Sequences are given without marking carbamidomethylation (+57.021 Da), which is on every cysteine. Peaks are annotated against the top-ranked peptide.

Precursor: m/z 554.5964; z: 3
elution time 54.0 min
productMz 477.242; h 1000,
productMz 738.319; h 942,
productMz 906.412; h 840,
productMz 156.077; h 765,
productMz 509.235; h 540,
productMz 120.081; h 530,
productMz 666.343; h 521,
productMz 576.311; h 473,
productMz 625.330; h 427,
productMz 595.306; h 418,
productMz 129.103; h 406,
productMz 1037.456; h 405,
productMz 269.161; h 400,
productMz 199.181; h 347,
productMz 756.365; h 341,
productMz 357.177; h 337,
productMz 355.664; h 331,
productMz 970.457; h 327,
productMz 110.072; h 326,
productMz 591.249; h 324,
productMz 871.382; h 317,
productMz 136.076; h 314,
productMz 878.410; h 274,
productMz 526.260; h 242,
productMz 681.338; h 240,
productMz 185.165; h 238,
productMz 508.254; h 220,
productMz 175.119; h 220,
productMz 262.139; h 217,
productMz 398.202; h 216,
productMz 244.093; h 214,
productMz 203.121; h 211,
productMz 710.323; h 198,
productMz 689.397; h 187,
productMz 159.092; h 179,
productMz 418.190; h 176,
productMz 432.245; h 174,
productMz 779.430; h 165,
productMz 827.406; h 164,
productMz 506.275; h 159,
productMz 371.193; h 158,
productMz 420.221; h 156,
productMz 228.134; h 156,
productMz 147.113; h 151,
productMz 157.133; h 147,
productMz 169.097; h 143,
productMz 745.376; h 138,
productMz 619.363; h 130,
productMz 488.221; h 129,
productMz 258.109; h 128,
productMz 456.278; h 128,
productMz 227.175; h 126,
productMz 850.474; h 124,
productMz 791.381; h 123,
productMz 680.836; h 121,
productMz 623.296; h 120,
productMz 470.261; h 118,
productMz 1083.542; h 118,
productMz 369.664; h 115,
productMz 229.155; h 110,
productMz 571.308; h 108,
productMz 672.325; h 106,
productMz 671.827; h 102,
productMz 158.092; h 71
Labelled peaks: 110.072: Imm-H, 120.081: Imm-F, 156.077: y1, 169.097: int PA, 228.134: int VQ, 258.109: int QE, 269.161: y2, 357.177: int VQE, 369.664: b6^2, 371.193: int QEL, 398.202: y3, 418.190: b7^2, 470.261: int VQEL, 488.221: int MVQE, 508.254: y4-H2O, 509.235: y4-NH3, 526.260: y4, 591.249: b5, 625.330: y5, 671.827: y11^2, 672.325: y11^2 M+1, 710.323: a6, 738.319: b6, 745.376: y12^2, 756.365: y6, 827.406: y7, 878.410: a8, 906.412: b8, 1037.456: b9
Ranked matches:
  DGFRDFPAMVQELH (confidence 99%)
Modified residues: none
Monoisotopic mass: 1660.7668 Da
Intensity explained: 52%
Bond coverage: 11 of 13
Protein match: Lysosomal alpha-glucosidase (GAA, P10253)
Protein's organism: Homo sapiens
Precursor neutral mass: 1660.767 Da

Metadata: Sample organism: Homo sapiens. Acquired with HCD fragmentation.